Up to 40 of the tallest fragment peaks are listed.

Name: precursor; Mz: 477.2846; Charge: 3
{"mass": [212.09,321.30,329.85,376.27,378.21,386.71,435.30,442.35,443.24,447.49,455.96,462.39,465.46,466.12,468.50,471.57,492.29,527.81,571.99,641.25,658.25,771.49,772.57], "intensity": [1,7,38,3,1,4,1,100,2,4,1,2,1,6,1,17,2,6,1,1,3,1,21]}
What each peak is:
376.27 y1 +K[TMT6plex]
447.49 y2 +A
527.81 b8++
329.85 y4++ or b4++
772.57 y5 or b5
471.57 precursor-H2O+++
Call: [TMT6plex]-VSELNPNAK[TMT6plex], probability 99%
PTMs: a TMT 6/10/11-plex tag on the N-terminus and a TMT 6/10/11-plex tag on K9; Chemical formula: C57[13C]8H110N14[15N]2O19; Precursor error: -1.6 ppm; Intensity explained: 39%; Backbone bonds with an ion: 2 of 8; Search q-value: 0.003; Source protein: La-related protein 4B (Larp4b, Q6A0A2); Taxon: Mus musculus; Residues the ladder does not order: V1-N7

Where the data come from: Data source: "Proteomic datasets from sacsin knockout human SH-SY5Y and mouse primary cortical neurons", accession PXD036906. The sample under study is from Mus musculus. enzyme=trypsin. Note that fragmentation was by CID. The fragment scans are low resolution (about ±0.5 m/z).